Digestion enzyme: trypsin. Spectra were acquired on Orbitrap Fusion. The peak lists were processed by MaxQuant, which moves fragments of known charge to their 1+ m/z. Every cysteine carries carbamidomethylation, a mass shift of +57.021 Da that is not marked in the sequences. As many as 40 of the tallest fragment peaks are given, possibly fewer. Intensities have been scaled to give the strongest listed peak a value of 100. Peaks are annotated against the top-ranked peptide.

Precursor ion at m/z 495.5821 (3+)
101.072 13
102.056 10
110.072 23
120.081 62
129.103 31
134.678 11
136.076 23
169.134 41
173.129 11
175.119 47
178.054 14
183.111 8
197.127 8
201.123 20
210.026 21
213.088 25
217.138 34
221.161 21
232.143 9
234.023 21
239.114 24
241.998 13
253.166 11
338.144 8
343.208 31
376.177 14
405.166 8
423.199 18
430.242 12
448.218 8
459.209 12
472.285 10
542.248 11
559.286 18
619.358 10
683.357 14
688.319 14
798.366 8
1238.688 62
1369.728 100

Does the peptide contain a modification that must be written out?
Yes, oxidation on M10.

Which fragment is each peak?
immonium H at 110.072 | immonium F at 120.081 | y1 at 175.119 | b2 at 239.114 | b3 at 376.177 | y3 at 423.199 | y7²⁺ at 448.218 | b4-H2O at 459.209 | y4-CH4SO at 472.285 | y5-CH4SO at 619.358 | y5 at 683.357 | y6 at 798.366

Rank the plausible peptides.
THHTLPDFIM(ox)TR, 0.99

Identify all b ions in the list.
b2 and b3.

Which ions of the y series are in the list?
y1, y3, y5, y6 and y7.

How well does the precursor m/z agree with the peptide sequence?
The calculated value is m/z 495.5820, and the resulting error is +0.2 ppm.